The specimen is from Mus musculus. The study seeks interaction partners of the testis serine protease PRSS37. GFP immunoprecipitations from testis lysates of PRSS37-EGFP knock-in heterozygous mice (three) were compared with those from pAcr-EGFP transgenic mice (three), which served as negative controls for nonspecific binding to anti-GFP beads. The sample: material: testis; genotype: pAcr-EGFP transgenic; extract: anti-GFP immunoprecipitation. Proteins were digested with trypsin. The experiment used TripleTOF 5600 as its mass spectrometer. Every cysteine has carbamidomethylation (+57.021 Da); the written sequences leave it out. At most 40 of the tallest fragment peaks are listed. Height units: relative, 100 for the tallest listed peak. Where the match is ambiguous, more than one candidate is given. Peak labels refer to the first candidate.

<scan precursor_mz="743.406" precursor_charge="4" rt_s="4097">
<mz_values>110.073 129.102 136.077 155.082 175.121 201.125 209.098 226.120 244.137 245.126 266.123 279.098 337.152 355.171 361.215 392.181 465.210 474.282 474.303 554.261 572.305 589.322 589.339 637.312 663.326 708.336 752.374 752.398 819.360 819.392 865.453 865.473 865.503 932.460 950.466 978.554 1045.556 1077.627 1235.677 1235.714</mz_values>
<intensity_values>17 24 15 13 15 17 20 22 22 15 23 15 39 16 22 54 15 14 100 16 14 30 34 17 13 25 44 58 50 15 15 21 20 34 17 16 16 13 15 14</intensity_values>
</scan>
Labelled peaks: y1 175.121; y3 361.215; y4 474.303; y5 589.339; y6 752.398; y7 865.473; y8 978.554; y9 1077.627; y11 1235.714; y23²⁺ 1235.677; b7²⁺ 355.171; b9 950.466; y2-H2O 244.137; y2-NH3 245.126; y5-NH3 572.305; b6-H2O 554.261; b8-H2O 819.360; b9-H2O 932.460; b10-H2O 1045.556; int(HQ) 266.123; int(YD) 279.098; int(LYD) 392.181; Imm-H 110.073; Imm-Y 136.077
Suggested sequence: EAATQAHQILGSTIDKATGVLLYDLVSR
Estimated probability: 90%
PTMs: none; Backbone bonds with an ion: 12 of 27; Protein: Glutamine--tRNA ligase (Qars1, Q8BML9); Position in protein: 35-62; Observed mass: 2969.595 Da